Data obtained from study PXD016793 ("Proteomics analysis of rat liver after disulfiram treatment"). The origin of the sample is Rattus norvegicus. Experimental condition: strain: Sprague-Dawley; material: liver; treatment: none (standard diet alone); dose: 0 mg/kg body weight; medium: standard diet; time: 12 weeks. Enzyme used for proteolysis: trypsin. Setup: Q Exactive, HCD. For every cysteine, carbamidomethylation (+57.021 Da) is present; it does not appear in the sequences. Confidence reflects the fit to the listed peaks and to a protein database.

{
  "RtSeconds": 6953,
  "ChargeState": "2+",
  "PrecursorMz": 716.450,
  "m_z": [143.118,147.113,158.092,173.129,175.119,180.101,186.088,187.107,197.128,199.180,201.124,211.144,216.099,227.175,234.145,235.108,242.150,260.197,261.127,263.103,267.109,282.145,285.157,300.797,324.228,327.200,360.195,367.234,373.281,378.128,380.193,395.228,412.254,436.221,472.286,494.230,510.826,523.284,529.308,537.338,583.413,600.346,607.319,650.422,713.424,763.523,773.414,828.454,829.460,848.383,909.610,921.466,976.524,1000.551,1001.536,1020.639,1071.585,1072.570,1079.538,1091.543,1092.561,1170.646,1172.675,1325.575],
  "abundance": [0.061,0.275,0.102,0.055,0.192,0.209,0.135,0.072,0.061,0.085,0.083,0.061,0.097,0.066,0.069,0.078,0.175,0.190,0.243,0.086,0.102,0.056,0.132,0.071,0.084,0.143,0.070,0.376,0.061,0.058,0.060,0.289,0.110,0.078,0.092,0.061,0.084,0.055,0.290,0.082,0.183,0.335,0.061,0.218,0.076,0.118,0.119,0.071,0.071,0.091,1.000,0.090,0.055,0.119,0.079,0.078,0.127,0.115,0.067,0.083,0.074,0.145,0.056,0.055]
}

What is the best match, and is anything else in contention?
(pyro)-QGLLQPTKPIILK [0.99]

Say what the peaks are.
147.11: y1+
260.20: y2+
282.15: b3+
324.23: int. PII
327.20: int. PTK
367.23: a4+
373.28: y3+
395.23: b4+
412.25: int. GLLQ
510.83: y9-NH3++
523.28: b5+
537.34: int. PTKPI
583.41: y5+
650.42: int. PTKPII
909.61: y8+
1020.64: y9-NH3+

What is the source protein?
Cytochrome P450 3A1 (Cyp3a1, P04800), residues 481 to 493; the same sequence is also encoded elsewhere (other genes: 2).

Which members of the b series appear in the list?
b3, b4 and b5.

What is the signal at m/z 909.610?
The identity of the m/z 909.610 peak is y8+: the last 8 residues (PTKPIILK), charge 1+.

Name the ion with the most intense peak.
m/z 909.610: y8+, the last 8 residues (PTKPIILK), charge 1+.